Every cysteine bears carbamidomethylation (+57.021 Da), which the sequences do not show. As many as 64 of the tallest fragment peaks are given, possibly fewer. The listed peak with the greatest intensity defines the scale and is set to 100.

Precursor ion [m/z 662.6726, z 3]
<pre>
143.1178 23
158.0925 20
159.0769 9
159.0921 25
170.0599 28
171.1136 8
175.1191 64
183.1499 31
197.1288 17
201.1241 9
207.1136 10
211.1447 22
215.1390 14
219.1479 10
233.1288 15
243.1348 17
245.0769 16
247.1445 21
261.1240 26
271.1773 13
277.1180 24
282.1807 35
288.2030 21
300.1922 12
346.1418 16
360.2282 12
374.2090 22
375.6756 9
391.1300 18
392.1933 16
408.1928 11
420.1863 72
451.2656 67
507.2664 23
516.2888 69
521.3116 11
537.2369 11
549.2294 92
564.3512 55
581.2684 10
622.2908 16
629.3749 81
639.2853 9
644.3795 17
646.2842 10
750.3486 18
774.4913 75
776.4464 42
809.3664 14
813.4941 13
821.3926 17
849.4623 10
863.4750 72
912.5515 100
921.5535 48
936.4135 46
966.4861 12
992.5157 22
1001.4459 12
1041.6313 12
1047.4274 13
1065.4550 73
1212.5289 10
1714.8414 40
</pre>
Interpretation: VFIM(+15.99)DQADEFLPLYLR - 0.99
PTMs: oxidation on M4
Chemical formula: C93H140N20O26S
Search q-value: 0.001
Organism: Pseudomonas aeruginosa
Neutral mass: 1984.996 Da
Marked peaks: 774.4913: y6, 1065.4550: b9, 451.2656: y3, 175.1191: y1, 564.3512: y4, 921.5535: y7, 936.4135: b8, 507.2664: b4, 374.2090: int(PLY), 288.2030: y2, 247.1445: b2, 158.0925: y1-NH3, 750.3486: b6, 391.1300: int(M(+15.99)DQ), 644.3795: y5-NH3, 821.3926: b7, 622.2908: b5, 271.1773: y2-NH3, 360.2282: b3, 1001.4459: b9-CH4SO, 408.1928: int(FIM(+15.99)), 219.1479: a2, 1212.5289: b10

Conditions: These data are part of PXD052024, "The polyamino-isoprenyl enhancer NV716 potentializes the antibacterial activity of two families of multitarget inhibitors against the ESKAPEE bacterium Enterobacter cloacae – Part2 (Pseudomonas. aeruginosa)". The sample was obtained from Pseudomonas aeruginosa BWHPSA046. The sample: strain: PAO1; material: total cell lysate; extract: streptavidin enrichment of desthiobiotin-clicked proteins. The sample was digested using trypsin. Spectra from Q Exactive Plus. Fragments with a clear isotope pattern were recalculated as singly charged ions.